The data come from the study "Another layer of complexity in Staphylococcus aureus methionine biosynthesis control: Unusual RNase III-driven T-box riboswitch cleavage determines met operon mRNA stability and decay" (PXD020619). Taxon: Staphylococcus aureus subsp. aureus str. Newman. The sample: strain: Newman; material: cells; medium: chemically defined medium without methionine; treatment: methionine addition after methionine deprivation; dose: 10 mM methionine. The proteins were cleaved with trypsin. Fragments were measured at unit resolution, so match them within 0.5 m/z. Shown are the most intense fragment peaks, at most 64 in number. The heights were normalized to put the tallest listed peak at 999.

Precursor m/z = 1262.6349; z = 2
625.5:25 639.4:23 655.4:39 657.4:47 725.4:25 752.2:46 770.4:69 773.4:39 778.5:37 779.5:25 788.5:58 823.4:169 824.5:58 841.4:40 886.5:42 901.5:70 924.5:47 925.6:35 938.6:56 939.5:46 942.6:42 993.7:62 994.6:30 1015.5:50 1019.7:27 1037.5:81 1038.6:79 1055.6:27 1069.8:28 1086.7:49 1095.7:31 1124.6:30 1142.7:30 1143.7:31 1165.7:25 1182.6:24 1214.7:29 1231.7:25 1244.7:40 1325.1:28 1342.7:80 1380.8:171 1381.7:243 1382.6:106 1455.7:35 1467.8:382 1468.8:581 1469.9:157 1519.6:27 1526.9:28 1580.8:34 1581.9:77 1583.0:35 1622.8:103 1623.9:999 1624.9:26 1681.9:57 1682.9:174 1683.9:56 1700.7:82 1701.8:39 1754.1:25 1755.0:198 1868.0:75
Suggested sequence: IDSVEILMPALQQAELWEESGR[Label:13C(6)15N(4)]
ID confidence: 0.99
Chemical formula: C104[13C]6H176N24[15N]4O37S
Calculated mass: 2523.2555 Da
Explained intensity: 34%
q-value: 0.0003
Source protein: Proline--tRNA ligase (proS, A6QGG3)
Organism: Staphylococcus aureus
Ions assigned:
625.5 25 ?
639.4 23 b_6-H2O+
655.4 39 ?
657.4 47 b_6+
725.4 25 ?
752.2 46 ?
770.4 69 b_7+
773.4 39 y_6+
778.5 37 ?
779.5 25 ?
788.5 58 ?
823.4 169 ?
824.5 58 ?
841.4 40 ?
886.5 42 y_7+
901.5 70 b_8+
924.5 47 ?
925.6 35 ?
938.6 56 ?
939.5 46 ?
942.6 42 ?
993.7 62 ?
994.6 30 ?
1015.5 50 y_8+
1019.7 27 ?
1037.5 81 ?
1038.6 79 ?
1055.6 27 y_18++
1069.8 28 ?
1086.7 49 y_9+
1095.7 31 ?
1124.6 30 ?
1142.7 30 ?
1143.7 31 ?
1165.7 25 ?
1182.6 24 b_11+
1214.7 29 y_10+
1231.7 25 ?
1244.7 40 ?
1325.1 28 ?
1342.7 80 y_11+
1380.8 171 ?
1381.7 243 ?
1382.6 106 ?
1455.7 35 y_12+
1467.8 382 ?
1468.8 581 ?
1469.9 157 ?
1519.6 27 ?
1526.9 28 y_13+
1580.8 34 ?
1581.9 77 ?
1583.0 35 ?
1622.8 103 ?
1623.9 999 y_14+
1624.9 26 y_14+ 13C
1681.9 57 ?
1682.9 174 ?
1683.9 56 ?
1700.7 82 ?
1701.8 39 ?
1754.1 25 ?
1755.0 198 y_15+
1868.0 75 y_16+